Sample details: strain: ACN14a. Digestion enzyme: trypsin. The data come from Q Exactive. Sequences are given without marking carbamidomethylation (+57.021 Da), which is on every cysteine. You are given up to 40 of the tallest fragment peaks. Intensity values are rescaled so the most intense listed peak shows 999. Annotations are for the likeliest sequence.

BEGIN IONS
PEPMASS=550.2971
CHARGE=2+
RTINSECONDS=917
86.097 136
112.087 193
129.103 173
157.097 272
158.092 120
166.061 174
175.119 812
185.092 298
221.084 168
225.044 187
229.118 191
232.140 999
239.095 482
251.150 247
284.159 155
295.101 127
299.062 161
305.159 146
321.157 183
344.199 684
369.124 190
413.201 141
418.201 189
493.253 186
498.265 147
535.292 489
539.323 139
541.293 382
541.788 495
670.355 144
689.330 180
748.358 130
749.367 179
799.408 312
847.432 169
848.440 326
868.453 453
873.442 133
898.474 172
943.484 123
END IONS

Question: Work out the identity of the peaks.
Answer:
175.119 y(1) +R
232.140 y(2) +G
418.201 y(4) +GE
344.199 y(6)^2+ +IR
185.092 b(2) +SP
284.159 b(3) +V
413.201 b(4) +E
868.453 b(8)
158.092 y(1)-NH3
670.355 y(6)-NH3
799.408 y(7)-NH3
898.474 y(8)-NH3
498.265 y(9)-NH3^2+
157.097 a(2)
541.293 precursor-H2O^2+
541.788 precursor-NH3^2+
229.118 internal VE
86.097 immonium L/I
112.087 immonium R-NH3

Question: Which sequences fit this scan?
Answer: SPVEIRGEGR - confident, 99%

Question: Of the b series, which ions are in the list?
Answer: b2, b3, b4 and b8.

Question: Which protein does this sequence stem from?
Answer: ferredoxin--NADP(+) reductase (fprA, Q0RKC4), residues 281 to 290.

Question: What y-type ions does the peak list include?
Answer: y1, y2, y4 and y6.